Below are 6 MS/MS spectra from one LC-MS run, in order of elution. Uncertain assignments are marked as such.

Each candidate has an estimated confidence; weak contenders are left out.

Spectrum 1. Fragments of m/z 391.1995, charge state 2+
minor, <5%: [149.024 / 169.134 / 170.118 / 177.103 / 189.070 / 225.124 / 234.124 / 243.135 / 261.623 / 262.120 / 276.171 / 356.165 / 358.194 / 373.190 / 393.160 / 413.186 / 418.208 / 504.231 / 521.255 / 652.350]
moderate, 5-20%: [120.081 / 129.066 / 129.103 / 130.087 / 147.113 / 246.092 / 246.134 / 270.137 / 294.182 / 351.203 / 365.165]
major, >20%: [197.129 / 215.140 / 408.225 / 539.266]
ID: Q[Deamidated]IMGGFK, 0.99
Bond coverage: 6 of 6
Interpreted peaks: {"y1 +K": 147.113, "y2 +F": 294.182, "y3 +G": 351.203, "y4 +G": 408.225, "y5 +M": 539.266, "y5^2+": 270.137, "y6 +I": 652.350, "b2 +Q[Deamidated]I": 243.135, "y1-H2O": 129.103, "y1-NH3": 130.087, "y2-H2O": 276.171, "y5-NH3^2+": 261.623, "b2-H2O": 225.124, "b3-H2O": 356.165, "b4-H2O": 413.186, "a2": 215.140, "int. MG": 189.070, "int. MGG": 246.092, "int. GGF": 262.120, "int. MGGF": 393.160, "immonium F": 120.081}

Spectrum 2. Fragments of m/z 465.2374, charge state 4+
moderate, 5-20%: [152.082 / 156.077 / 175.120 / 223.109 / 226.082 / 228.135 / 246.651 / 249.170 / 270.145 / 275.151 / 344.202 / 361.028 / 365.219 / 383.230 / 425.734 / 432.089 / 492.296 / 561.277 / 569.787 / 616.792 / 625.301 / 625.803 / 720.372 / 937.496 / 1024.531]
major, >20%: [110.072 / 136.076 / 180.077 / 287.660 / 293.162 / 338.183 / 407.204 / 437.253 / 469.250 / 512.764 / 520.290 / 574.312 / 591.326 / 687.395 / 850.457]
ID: [Acetyl]-HLNLAENSSYIHVYR, 0.99
Bond coverage: 14 of 14
Interpreted peaks: {"y1 +R": 175.120, "y2 +Y": 338.183, "y3 +V": 437.253, "y4 +H": 574.312, "y4^2+": 287.660, "y5 +I": 687.395, "y5^2+": 344.202, "y6 +Y": 850.457, "y6^2+": 425.734, "y7 +S": 937.496, "y7^2+": 469.250, "y8 +S": 1024.531, "y8^2+": 512.764, "y9^2+ +N": 569.787, "b1 +[Acetyl]-H": 180.077, "b2 +L": 293.162, "b3 +N": 407.204, "b4 +L": 520.290, "b5 +A": 591.326, "b6 +E": 720.372, "y9-NH3^2+": 561.277, "y10-H2O^2+": 625.301, "b2-H2O": 275.151, "a1": 152.082, "a4": 492.296, "int. LN": 228.135, "immonium H": 110.072, "immonium Y": 136.076, "y10-H2O^2+ M+1": 625.803}

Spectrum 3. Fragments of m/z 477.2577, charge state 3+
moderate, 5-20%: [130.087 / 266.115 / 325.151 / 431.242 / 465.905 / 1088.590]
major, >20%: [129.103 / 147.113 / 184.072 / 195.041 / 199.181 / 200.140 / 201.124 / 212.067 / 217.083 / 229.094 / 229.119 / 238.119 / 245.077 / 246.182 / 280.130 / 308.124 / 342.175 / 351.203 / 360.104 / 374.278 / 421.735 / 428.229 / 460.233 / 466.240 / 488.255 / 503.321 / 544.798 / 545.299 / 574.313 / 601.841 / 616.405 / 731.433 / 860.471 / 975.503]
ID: NNLLN[Deamidated]EDLEKVK, 0.99
Bond coverage: 10 of 11
Interpreted peaks: {"y1 +K": 147.113, "y2 +V": 246.182, "y3 +K": 374.278, "y4 +E": 503.321, "y5 +L": 616.405, "y6 +D": 731.433, "y7 +E": 860.471, "y8 +N[Deamidated]": 975.503, "y8^2+": 488.255, "y9 +L": 1088.590, "y9^2+": 544.798, "b2 +NN": 229.094, "b3 +L": 342.175, "y1-H2O": 129.103, "y1-NH3": 130.087, "y7-H2O^2+": 421.735, "b2-NH3": 212.067, "b3-NH3": 325.151, "int. LN[Deamidated]-CO": 201.124, "int. N[Deamidated]E-CO": 217.083, "int. LN[Deamidated]": 229.119, "int. N[Deamidated]E": 245.077, "int. N[Deamidated]ED": 360.104, "y9^2+ M+1": 545.299}

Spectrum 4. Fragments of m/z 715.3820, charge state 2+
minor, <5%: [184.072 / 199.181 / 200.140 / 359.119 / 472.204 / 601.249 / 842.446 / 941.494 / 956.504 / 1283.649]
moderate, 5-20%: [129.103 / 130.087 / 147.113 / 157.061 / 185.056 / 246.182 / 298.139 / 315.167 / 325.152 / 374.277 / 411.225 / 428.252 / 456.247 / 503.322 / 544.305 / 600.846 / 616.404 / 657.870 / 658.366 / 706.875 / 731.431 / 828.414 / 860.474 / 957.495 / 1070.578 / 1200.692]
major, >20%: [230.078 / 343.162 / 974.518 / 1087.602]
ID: N[Deamidated]NLLNEDLEKVK, 0.75 / NN[Deamidated]LLNEDLEKVK, 0.20
Interpreted peaks (first sequence): {"y1 +K": 147.113, "y2 +V": 246.182, "y3 +K": 374.277, "y4 +E": 503.322, "y5 +L": 616.404, "y6 +D": 731.431, "y7 +E": 860.474, "y8 +N": 974.518, "y9 +L": 1087.602, "y9^2+": 544.305, "y10 +L": 1200.692, "y10^2+": 600.846, "y11^2+ +N": 657.870, "b2 +N[Deamidated]N": 230.078, "b3 +L": 343.162, "b4 +L": 456.247, "b11": 1283.649, "y1-H2O": 129.103, "y1-NH3": 130.087, "y8-H2O": 956.504, "y8-NH3": 957.495, "y9-NH3": 1070.578, "b3-H2O": 325.152, "a3": 315.167, "a4": 428.252, "precursor-NH3^2+": 706.875, "int. NED": 359.119, "int. LNED": 472.204}

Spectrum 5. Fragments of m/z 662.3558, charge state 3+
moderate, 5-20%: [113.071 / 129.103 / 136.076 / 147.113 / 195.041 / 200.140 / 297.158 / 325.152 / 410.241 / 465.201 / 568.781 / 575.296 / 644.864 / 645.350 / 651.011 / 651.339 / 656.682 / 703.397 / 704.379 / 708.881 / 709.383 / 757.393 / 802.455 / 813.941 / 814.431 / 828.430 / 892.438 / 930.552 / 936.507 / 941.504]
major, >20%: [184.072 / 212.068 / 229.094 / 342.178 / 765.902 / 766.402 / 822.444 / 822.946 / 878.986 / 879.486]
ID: NNLLNEDLEKVKNWQK, 0.99
Bond coverage: 9 of 15
Interpreted peaks: {"y1 +K": 147.113, "y4 +NWQ": 575.296, "y5 +K": 703.397, "y6 +V": 802.455, "y7 +K": 930.552, "y11^2+": 708.881, "y12^2+ +N": 765.902, "y13^2+ +L": 822.444, "y14^2+ +L": 878.986, "b2 +NN": 229.094, "b3 +L": 342.178, "y1-H2O": 129.103, "y12-NH3^2+": 757.393, "b2-NH3": 212.068, "b3-NH3": 325.152, "precursor-NH3^3+": 656.682, "y11^2+ M+1": 709.383, "y13^2+ M+1": 822.946, "y14^2+ M+1": 879.486}

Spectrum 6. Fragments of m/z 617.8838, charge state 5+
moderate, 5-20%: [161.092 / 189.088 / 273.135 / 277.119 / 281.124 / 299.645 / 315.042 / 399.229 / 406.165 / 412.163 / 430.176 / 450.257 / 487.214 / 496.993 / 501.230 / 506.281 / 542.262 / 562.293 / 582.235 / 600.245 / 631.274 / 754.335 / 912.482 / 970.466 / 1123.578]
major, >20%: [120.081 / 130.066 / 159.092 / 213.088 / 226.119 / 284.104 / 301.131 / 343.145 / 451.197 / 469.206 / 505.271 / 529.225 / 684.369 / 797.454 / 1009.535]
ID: STSGPGMPMNWPQFEEWNPDLPHTTTK, 0.90
Bond coverage: 9 of 26
Interpreted peaks: {"y4": 450.257, "y6 +PH": 684.369, "y7 +L": 797.454, "y7^2+": 399.229, "y8 +D": 912.482, "y9 +P": 1009.535, "y9^2+": 505.271, "y10 +N": 1123.578, "y10^2+": 562.293, "y16^2+": 970.466, "b2 +ST": 189.088, "b6": 487.214, "b6-H2O": 469.206, "b7-H2O": 600.245, "a2": 161.092, "int. PD": 213.088, "int. PQ": 226.119, "int. NW-CO": 273.135, "int. FE": 277.119, "int. NW": 301.131, "int. PMN": 343.145, "int. FEE": 406.165, "int. EWN-H2O": 412.163, "int. EWN": 430.176, "int. PMNW": 529.225, "int. PQFEE": 631.274, "int. PMNWPQ": 754.335, "immonium F": 120.081, "immonium W": 159.092}

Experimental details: Sample origin: Homo sapiens. Protein digestion was performed with trypsin. Frag. method: HCD.